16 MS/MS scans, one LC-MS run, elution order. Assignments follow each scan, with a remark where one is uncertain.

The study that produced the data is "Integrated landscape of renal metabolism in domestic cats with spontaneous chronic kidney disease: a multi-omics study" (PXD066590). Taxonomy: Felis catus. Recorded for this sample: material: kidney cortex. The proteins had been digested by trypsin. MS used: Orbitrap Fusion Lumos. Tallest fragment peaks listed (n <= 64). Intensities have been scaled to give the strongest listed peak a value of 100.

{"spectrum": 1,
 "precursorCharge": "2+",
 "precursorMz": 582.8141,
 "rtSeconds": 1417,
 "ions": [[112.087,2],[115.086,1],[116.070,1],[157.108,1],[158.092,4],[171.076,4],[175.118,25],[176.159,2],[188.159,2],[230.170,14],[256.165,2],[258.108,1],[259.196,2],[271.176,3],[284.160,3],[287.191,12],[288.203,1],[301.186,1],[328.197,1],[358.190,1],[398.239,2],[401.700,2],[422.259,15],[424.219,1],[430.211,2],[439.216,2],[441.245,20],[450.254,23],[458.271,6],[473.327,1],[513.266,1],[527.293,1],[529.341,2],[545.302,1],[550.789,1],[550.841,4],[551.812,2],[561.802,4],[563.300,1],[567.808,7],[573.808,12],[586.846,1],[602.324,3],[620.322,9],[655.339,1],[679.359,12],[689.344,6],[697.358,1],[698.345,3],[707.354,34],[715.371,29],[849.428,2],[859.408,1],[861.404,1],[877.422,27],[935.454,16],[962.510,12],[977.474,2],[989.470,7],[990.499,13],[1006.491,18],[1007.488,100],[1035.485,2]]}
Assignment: (tmt)-GYP(ox)GSP(ox)GLR
Confidence: 75%
Other contenders: another sequence or form, probability 25%
Fragment assignments: 112.087 = imm(R-NH3); 157.108 = y1-H2O; 158.092 = y1-NH3; 171.076 = P(ox)G internal; 175.118 = y1; 230.170 = tag ion; 258.108 = P(ox)GS internal; 259.196 = a1; 271.176 = y2-NH3; 284.160 = P(ox)GL internal; 287.191 = b1; 288.203 = y2; 328.197 = y3-NH3; 358.190 = y7(2+); 422.259 = a2; 441.245 = y4-NH3; 450.254 = b2; 458.271 = y4; 527.293 = y5-H2O; 545.302 = y5; 563.300 = b3; 573.808 = precursor-H2O(2+); 602.324 = y6; 620.322 = b4; 679.359 = a5; 689.344 = b5-H2O; 697.358 = y7-H2O; 698.345 = y7-NH3; 707.354 = b5; 715.371 = y7; 849.428 = a7; 859.408 = b7-H2O; 861.404 = y8-NH3; 877.422 = b7; 962.510 = a8; 990.499 = b8

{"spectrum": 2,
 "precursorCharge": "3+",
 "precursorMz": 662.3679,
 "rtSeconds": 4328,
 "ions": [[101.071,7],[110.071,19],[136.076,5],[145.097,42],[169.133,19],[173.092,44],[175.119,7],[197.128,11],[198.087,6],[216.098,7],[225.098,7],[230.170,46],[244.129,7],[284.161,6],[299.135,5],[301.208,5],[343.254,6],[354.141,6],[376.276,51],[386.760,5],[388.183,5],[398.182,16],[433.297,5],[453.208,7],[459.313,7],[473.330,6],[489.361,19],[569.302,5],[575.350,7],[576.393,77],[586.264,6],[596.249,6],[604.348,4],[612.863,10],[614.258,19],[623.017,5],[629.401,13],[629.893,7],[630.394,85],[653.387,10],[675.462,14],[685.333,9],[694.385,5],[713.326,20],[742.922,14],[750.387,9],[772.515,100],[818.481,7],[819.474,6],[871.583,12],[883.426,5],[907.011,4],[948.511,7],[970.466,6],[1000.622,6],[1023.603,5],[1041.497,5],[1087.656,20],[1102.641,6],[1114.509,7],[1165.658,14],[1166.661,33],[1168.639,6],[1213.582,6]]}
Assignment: TAASGIPYHSEVPVSLK(tmt)
Confidence: 99%
Other contenders: none in contention
Order not shown by the fragments: T1-A2, S4-G5, P7-Y8
Fragment assignments: 110.071 = imm(H); 136.076 = imm(Y); 145.097 = a2; 169.133 = VP-CO internal; 173.092 = b2; 197.128 = VP internal; 198.087 = ASG-H2O internal; 216.098 = ASG internal; 225.098 = HS internal; 230.170 = tag ion; 244.129 = b3; 284.161 = PVS internal; 354.141 = HSE internal; 376.276 = y1; 386.760 = y5(2+); 388.183 = b5; 398.182 = PYH internal; 453.208 = HSEV internal; 489.361 = y2; 576.393 = y3; 604.348 = y9-NH3(2+); 612.863 = y9(2+); 614.258 = PYHSE internal; 675.462 = y4; 713.326 = PYHSEV internal; 742.922 = y11(2+); 772.515 = y5; 871.583 = y6; 907.011 = y15(2+); 1000.622 = y7; 1087.656 = y8; 1114.509 = b11; 1213.582 = b12

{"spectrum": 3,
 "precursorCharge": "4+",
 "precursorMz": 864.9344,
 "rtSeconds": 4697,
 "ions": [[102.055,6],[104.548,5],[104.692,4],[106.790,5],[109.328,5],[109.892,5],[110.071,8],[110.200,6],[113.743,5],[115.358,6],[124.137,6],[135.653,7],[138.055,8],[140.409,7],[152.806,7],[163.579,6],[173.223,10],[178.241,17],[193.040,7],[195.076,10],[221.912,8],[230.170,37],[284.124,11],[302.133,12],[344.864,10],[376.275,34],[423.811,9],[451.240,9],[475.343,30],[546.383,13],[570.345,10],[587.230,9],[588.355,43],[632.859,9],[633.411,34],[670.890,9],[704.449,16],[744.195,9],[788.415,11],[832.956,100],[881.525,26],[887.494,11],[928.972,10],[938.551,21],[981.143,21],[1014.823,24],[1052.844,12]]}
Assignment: (tmt)-TVASPPVGPQTPAEGENDEQSSTDQASAVK(tmt) with an M+1 precursor
Confidence: 90%
Other contenders: none in contention
Order not shown by the fragments: T1-S4, P5-V7, P9-Q25
Fragment assignments: 102.055 = imm(E); 230.170 = tag ion; 376.275 = y1; 475.343 = y2; 546.383 = y3; 570.345 = b4-H2O; 588.355 = b4; 633.411 = y4; 704.449 = y5; 881.525 = b7; 938.551 = b8

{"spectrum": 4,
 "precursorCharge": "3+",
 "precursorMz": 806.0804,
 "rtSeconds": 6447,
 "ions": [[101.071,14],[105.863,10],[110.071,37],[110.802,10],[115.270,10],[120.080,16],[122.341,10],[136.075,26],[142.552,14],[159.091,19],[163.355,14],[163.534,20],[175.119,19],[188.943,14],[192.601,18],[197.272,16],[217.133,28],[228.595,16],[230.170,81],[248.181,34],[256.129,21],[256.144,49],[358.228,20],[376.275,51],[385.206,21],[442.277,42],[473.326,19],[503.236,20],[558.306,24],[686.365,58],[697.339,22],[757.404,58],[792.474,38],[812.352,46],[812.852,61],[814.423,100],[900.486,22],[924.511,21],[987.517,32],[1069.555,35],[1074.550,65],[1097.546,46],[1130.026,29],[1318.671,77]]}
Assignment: (tmt)-QEAQAGPWPFSSTQTQPAVR with an M+1 precursor
Confidence: 99%
Other contenders: none in contention
Order not shown by the fragments: E2-A3, P7-W8, P9-F10, T13-Q16, P17-V19
Fragment assignments: 101.071 = imm(Q); 120.080 = imm(F); 159.091 = imm(W); 175.119 = y1; 230.170 = tag ion; 358.228 = b1; 442.277 = y4; 558.306 = b3; 686.365 = b4; 757.404 = b5; 814.423 = b6; 900.486 = y8; 987.517 = y9; 1069.555 = a8; 1074.550 = y10; 1097.546 = b8; 1318.671 = y12

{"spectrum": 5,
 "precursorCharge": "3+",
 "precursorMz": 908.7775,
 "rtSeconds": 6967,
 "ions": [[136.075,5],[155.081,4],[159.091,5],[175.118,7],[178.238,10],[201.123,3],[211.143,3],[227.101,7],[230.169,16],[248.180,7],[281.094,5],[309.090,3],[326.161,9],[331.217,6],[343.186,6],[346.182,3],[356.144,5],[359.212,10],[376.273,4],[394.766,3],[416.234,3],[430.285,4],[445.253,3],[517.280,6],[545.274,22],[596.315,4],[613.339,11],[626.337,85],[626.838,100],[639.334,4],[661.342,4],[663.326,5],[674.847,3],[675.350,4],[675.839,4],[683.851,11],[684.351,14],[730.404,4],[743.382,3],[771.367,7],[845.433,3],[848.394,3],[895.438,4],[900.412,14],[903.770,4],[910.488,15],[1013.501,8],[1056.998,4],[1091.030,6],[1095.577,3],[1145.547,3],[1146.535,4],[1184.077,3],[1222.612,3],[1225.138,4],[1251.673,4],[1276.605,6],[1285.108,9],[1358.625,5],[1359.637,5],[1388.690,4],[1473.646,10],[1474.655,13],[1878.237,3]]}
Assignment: (tmt)-EGEPEELMVDN(deam)WRPAQPLNNR
Confidence: 90%
Other contenders: none in contention
Order not shown by the fragments: P4-E5, M8-D10, W12-Q16, P17-N20
Fragment assignments: 159.091 = imm(W); 175.118 = y1; 211.143 = PL internal; 227.101 = EP internal; 230.169 = tag ion; 331.217 = a1; 343.186 = WR internal; 356.144 = EPE internal; 359.212 = b1; 416.234 = b2; 517.280 = a3; 545.274 = b3; 596.315 = y5-NH3; 613.339 = y5; 626.337 = y10(2+); 626.838 = y10(2+) iso1; 683.851 = y11(2+); 684.351 = y11(2+) iso1; 771.367 = b5; 900.412 = b6; 1013.501 = b7; 1146.535 = y19-NH3(2+); 1251.673 = y10; 1358.625 = b10; 1359.637 = b10 iso1; 1473.646 = b11; 1474.655 = b11 iso1

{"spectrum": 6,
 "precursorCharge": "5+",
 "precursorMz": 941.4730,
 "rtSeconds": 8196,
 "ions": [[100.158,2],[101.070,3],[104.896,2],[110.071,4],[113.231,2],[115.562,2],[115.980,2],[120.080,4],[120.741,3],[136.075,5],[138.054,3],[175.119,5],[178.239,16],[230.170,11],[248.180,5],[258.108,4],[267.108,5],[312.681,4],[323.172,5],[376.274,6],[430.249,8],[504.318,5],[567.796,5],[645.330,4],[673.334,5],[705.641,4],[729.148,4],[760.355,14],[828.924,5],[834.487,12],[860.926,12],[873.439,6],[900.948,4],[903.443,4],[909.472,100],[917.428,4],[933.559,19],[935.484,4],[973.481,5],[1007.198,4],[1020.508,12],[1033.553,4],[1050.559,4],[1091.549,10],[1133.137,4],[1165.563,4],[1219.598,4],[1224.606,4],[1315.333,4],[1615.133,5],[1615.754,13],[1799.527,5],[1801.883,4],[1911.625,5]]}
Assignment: (tmt)-EAPPPLVPPQPAASPPEEDK(tmt)M(ox)PPYDEQTQAFIDAAQEAR with an M+1 precursor
Confidence: 80%
Other contenders: another sequence or form, probability 20%
Fragment assignments: 101.070 = imm(Q); 120.080 = imm(F); 136.075 = imm(Y); 175.119 = y1; 230.170 = tag ion; 258.108 = DAA internal; 323.172 = y6(2+); 430.249 = b2; 504.318 = PPPLV internal; 645.330 = y6; 760.355 = y7; 834.487 = b6; 873.439 = y8; 933.559 = b7; 1020.508 = y9; 1091.549 = y10; 1219.598 = y11

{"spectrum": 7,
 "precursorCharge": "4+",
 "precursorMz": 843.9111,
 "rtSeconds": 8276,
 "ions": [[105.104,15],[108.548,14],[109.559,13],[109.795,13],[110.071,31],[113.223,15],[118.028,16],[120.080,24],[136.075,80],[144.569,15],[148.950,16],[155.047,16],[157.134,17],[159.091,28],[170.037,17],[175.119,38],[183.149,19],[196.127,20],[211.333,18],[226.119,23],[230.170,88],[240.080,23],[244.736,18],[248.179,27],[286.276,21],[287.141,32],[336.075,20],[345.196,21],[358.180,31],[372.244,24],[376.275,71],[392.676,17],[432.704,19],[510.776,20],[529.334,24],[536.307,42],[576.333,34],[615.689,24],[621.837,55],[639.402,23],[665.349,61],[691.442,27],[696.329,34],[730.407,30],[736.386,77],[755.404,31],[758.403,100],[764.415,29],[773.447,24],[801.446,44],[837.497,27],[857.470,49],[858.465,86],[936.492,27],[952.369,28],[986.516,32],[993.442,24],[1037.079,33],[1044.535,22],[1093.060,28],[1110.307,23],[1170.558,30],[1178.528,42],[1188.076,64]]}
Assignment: (tmt)-AAFGPGAGPIM(ox)LDEVEC(cam)TGTESSLAEC(cam)K(tmt) with an M+1 precursor
Confidence: 90%
Other contenders: none in contention
Order not shown by the fragments: A1-A2, F3-G4, P5-G6, P9-L24
Fragment assignments: 120.080 = imm(F); 226.119 = PGA internal; 230.170 = tag ion; 358.180 = PIM(ox) internal; 372.244 = b2; 376.275 = y1; 536.307 = y2; 576.333 = b4; 665.349 = y3; 730.407 = b6; 736.386 = y4; 773.447 = a7; 801.446 = b7; 858.465 = b8

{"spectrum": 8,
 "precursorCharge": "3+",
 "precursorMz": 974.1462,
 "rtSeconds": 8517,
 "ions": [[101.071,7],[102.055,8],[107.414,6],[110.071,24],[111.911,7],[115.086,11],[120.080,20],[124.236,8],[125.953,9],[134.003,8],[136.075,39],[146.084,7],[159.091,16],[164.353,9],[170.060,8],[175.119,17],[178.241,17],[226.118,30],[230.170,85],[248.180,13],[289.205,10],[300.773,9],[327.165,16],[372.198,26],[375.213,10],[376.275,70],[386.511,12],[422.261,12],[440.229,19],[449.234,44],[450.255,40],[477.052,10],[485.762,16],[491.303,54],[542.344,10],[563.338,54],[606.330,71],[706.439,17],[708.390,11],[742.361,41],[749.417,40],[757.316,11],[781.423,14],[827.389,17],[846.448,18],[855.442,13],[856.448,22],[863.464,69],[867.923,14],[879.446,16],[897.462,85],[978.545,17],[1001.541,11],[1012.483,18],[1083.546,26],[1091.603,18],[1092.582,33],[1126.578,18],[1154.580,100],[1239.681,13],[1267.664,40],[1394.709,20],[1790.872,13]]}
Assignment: (tmt)-GYIWNYGAIPQTWEDPGHN(deam)DK(tmt)
Confidence: 99%
Other contenders: none in contention
Order not shown by the fragments: G1-Y2, Y6-G7, P10-E14, P16-G17
Fragment assignments: 101.071 = imm(Q); 102.055 = imm(E); 110.071 = imm(H); 136.075 = imm(Y); 159.091 = imm(W); 226.118 = PQ internal; 230.170 = tag ion; 327.165 = PQT internal; 372.198 = y4(2+); 376.275 = y1; 422.261 = a2; 440.229 = y6-H2O(2+); 449.234 = y6(2+); 450.255 = b2; 491.303 = y2; 563.338 = b3; 606.330 = y3; 749.417 = b4; 757.316 = PQTWED internal; 827.389 = y12(2+); 863.464 = b5; 879.446 = y6-H2O; 897.462 = y6; 1012.483 = y7; 1083.546 = b7; 1154.580 = b8; 1267.664 = b9

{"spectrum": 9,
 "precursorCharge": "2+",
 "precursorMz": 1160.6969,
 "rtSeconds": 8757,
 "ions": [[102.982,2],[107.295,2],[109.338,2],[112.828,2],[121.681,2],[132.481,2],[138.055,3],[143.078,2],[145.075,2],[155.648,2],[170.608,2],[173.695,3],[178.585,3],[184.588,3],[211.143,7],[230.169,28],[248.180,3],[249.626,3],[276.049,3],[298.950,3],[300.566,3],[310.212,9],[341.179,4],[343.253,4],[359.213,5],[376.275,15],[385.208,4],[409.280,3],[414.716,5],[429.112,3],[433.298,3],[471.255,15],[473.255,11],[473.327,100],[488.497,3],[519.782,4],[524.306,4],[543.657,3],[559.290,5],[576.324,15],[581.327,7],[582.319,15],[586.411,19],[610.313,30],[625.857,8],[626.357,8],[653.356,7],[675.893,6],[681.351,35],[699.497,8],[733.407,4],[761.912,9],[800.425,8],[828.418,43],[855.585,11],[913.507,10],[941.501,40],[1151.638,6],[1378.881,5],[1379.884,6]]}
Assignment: (tmt)-ENHAFLPIVVDGVLLPK(tmt) with an M+1 precursor
Confidence: 99%
Other contenders: none in contention
Order not shown by the fragments: P7-I8, V10-D11, G12-V13
Fragment assignments: 211.143 = LP internal; 230.169 = tag ion; 310.212 = PIV internal; 359.213 = b1; 376.275 = y1; 385.208 = DGVL internal; 409.280 = PIVV internal; 473.255 = b2; 473.327 = y2; 524.306 = PIVVD internal; 576.324 = b8(2+); 581.327 = PIVVDG internal; 582.319 = a3; 586.411 = y3; 610.313 = b3; 625.857 = b9(2+); 626.357 = b9(2+) iso1; 653.356 = a4; 681.351 = b4; 699.497 = y4; 800.425 = a5; 828.418 = b5; 855.585 = y6; 913.507 = a6; 941.501 = b6; 1151.638 = b8; 1378.881 = y11; 1379.884 = y11 iso1

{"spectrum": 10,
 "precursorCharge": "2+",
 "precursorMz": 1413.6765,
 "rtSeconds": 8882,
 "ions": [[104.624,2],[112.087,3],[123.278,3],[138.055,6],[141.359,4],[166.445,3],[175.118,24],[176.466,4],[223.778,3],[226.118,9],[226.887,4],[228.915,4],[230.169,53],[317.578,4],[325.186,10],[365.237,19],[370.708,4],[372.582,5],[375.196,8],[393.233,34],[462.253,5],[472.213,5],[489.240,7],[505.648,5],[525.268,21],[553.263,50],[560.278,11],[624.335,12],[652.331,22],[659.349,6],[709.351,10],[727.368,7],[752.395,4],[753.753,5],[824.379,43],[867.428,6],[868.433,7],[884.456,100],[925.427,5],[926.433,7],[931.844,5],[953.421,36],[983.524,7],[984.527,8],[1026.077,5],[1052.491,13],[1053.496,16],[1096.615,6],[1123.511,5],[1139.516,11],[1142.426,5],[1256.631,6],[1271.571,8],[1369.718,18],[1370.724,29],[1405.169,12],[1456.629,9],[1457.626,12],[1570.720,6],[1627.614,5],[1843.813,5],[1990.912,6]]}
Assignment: (tmt)-YC(cam)VGDEVSMADLC(cam)LVPQVANAER with an M+1 precursor
Confidence: 99%
Other contenders: none in contention
Order not shown by the fragments: M9-D11, P16-Q17, A21-E22
Fragment assignments: 112.087 = imm(R-NH3); 175.118 = y1; 226.118 = PQ internal; 230.169 = tag ion; 325.186 = VPQ internal; 365.237 = a1; 375.196 = y3; 393.233 = b1; 472.213 = y4-NH3; 489.240 = y4; 525.268 = a2; 553.263 = b2; 560.278 = y5; 624.335 = a3; 652.331 = b3; 659.349 = y6; 709.351 = b4; 824.379 = b5; 867.428 = y8-NH3; 868.433 = y8-NH3 iso1; 884.456 = y8; 925.427 = a6; 926.433 = a6 iso1; 953.421 = b6; 983.524 = y9; 984.527 = y9 iso1; 1052.491 = b7; 1053.496 = b7 iso1; 1096.615 = y10; 1139.516 = b8; 1256.631 = y11; 1369.718 = y12; 1370.724 = y12 iso1; 1456.629 = b11; 1457.626 = b11 iso1

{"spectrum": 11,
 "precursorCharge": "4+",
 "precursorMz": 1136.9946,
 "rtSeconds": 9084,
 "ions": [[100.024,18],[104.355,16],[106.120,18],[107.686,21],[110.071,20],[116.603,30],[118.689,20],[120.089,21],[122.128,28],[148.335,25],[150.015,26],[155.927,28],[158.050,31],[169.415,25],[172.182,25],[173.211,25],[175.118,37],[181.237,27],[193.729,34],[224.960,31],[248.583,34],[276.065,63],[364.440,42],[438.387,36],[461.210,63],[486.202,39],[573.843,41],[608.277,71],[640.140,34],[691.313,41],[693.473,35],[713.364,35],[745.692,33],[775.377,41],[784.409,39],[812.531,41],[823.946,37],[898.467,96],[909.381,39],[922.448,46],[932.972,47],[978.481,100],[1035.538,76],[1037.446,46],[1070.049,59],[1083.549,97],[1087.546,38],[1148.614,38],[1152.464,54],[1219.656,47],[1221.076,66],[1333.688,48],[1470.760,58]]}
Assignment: (tmt)-EGVMEFLLANHPLDC(cam)PIC(cam)DQGGEC(cam)DLQDQSM(ox)MFGNDR with an M+1 precursor
Confidence: 45%
Other contenders: (tmt)-EGVMEFLLANHPLDC(cam)PIC(cam)DQGGEC(cam)DLQDQSMM(ox)FGNDR with an M+1 precursor, probability 40%
Positional isomers that this scan does not fully resolve.
Fragment assignments (best match): 110.071 = imm(H); 175.118 = y1; 276.065 = DC(cam) internal; 461.210 = y4; 486.202 = PLDC(cam) internal; 608.277 = y5; 775.377 = b5; 784.409 = b12(2+); 898.467 = b14(2+); 909.381 = y8-CH4SO; 922.448 = b6; 978.481 = b15(2+); 1035.538 = b7; 1037.446 = y9-CH4SO; 1083.549 = b17(2+); 1148.614 = b8; 1152.464 = y10-CH4SO; 1219.656 = b9; 1221.076 = b19(2+); 1333.688 = b10; 1470.760 = b11

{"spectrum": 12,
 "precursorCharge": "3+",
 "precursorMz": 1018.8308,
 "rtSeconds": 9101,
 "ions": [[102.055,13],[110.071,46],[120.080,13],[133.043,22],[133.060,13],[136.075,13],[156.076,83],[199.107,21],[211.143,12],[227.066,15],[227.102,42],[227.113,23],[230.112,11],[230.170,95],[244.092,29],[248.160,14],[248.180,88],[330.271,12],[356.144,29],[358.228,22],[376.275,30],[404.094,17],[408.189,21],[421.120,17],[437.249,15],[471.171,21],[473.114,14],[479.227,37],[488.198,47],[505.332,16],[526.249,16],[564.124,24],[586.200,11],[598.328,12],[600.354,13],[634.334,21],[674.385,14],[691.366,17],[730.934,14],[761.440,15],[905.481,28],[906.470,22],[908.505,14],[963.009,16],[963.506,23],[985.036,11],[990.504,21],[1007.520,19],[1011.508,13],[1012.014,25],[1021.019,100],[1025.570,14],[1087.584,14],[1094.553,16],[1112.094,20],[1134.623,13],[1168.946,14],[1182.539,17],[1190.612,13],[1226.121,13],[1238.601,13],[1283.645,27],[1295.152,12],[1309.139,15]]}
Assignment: (tmt)-QFEGLADK(tmt)LSFDDDPLEADPEEN with an M+2 precursor
Confidence: 90%
Other contenders: none in contention
Order not shown by the fragments: F2-E3, L5-D7, S10-D12, D14-D19, P20-E22
Fragment assignments: 102.055 = imm(E); 120.080 = imm(F); 133.060 = y1; 230.170 = tag ion; 244.092 = y2-H2O; 356.144 = PEE internal; 358.228 = b1; 471.171 = y4-NH3; 488.198 = y4; 526.249 = PLEAD internal; 586.200 = y5-NH3; 634.334 = b3; 674.385 = b8(2+); 691.366 = b4; 730.934 = b9(2+); 905.481 = b12(2+); 963.009 = b13(2+); 963.506 = b13(2+) iso1; 990.504 = b7; 1011.508 = b14-H2O(2+); 1012.014 = b14-NH3(2+)

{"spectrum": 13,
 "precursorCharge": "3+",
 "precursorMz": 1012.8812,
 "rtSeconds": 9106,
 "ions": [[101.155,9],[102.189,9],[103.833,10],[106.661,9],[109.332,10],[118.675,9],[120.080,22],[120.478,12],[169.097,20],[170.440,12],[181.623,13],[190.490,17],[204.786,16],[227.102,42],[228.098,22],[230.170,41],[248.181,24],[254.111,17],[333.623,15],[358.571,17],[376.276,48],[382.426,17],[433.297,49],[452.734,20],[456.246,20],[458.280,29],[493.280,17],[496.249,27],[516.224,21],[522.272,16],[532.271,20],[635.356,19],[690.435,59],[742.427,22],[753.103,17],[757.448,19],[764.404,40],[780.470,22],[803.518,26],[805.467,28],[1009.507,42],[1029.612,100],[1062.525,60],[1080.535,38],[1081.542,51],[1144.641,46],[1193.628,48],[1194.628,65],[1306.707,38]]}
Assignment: (tmt)-YELESASAILPSSALEDPELGSLGK(tmt) with an M+2 precursor
Confidence: 99%
Other contenders: none in contention
Order not shown by the fragments: Y1-E2, S5-S7, P11-E16, P18-E19, G21-L23
Fragment assignments: 227.102 = PE internal; 230.170 = tag ion; 376.276 = y1; 433.297 = y2; 456.246 = PSSAL internal; 522.272 = b2; 635.356 = b3; 690.435 = y5; 764.404 = b4; 803.518 = y6; 1009.507 = b7; 1029.612 = y8; 1062.525 = b8-H2O; 1080.535 = b8; 1081.542 = b8 iso1; 1144.641 = y9; 1193.628 = b9; 1194.628 = b9 iso1; 1306.707 = b10

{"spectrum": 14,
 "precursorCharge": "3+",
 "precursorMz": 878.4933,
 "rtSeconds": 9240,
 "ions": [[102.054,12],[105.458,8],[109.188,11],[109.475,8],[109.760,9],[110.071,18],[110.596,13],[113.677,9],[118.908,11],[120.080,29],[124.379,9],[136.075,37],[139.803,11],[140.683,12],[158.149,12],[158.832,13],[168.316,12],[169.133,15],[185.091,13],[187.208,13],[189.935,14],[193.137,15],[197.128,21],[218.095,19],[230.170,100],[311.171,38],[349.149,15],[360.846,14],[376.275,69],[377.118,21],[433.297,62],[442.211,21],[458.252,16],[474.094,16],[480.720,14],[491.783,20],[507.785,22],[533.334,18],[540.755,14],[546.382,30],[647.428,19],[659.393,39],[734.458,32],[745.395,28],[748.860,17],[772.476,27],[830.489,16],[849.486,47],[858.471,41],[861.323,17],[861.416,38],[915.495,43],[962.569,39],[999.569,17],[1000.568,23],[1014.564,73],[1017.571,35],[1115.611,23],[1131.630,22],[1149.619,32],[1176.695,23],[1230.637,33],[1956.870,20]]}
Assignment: (tmt)-GTDELLGVTDQVTIIN(deam)STLGK(tmt)
Confidence: 99%
Other contenders: none in contention
Order not shown by the fragments: G1-L5, Q11-V12, T13-I14
Fragment assignments: 102.054 = imm(E); 230.170 = tag ion; 376.275 = y1; 433.297 = y2; 546.382 = y3; 647.428 = y4; 734.458 = y5; 745.395 = b5; 849.486 = y6; 858.471 = b6; 915.495 = b7; 962.569 = y7; 1014.564 = b8; 1115.611 = b9; 1176.695 = y9; 1230.637 = b10

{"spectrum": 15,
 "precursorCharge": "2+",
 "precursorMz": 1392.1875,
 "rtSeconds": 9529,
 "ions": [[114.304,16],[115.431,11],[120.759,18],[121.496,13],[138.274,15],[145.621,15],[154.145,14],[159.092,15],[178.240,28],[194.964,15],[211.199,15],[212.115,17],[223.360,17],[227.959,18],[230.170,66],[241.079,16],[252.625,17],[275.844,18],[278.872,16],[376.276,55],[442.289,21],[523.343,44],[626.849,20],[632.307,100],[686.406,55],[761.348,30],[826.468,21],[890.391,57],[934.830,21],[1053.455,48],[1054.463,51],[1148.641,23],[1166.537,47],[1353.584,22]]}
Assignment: (tmt)-GETDEEYLWC(cam)IEQTLYFK(tmt) with an M+1 precursor
Confidence: 90%
Other contenders: none in contention
Order not shown by the fragments: G1-D4, W9-L15
Fragment assignments: 159.092 = imm(W); 230.170 = tag ion; 376.276 = y1; 523.343 = y2; 632.307 = b4; 686.406 = y3; 761.348 = b5; 890.391 = b6; 1053.455 = b7; 1054.463 = b7 iso1; 1166.537 = b8

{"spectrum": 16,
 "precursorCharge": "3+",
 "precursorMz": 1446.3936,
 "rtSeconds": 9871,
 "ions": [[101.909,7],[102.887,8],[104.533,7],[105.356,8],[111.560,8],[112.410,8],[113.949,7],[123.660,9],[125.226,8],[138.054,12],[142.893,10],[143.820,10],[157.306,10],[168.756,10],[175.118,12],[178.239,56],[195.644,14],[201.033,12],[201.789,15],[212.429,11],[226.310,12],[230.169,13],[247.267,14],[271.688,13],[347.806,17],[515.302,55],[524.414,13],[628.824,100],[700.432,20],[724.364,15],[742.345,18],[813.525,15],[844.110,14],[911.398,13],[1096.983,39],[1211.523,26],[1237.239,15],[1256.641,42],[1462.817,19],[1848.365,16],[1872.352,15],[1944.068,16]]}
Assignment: (tmt)-LGDLRNENDPNC(cam)TYEGDNN(deam)VLLQQTSGYLLGLLELR
Confidence: 25%
Other contenders: (tmt)-LGDLRNENDPNC(cam)TYEGDNNVLLQQTSGYLLGLLELR with an M+1 precursor, probability 20%; (tmt)-LGDLRNENDPNC(cam)TYEGDN(deam)NVLLQQTSGYLLGLLELR, probability 10%; another sequence or form, probability 45%
A deamidated peptide is hard to tell from a heavier isotope of the unmodified one.
Fragment assignments (best match): 175.118 = y1; 230.169 = tag ion; 515.302 = b3; 628.824 = b9(2+); 700.432 = y6; 813.525 = y7; 1096.983 = b17(2+); 1211.523 = b19(2+); 1256.641 = b9; 1462.817 = y13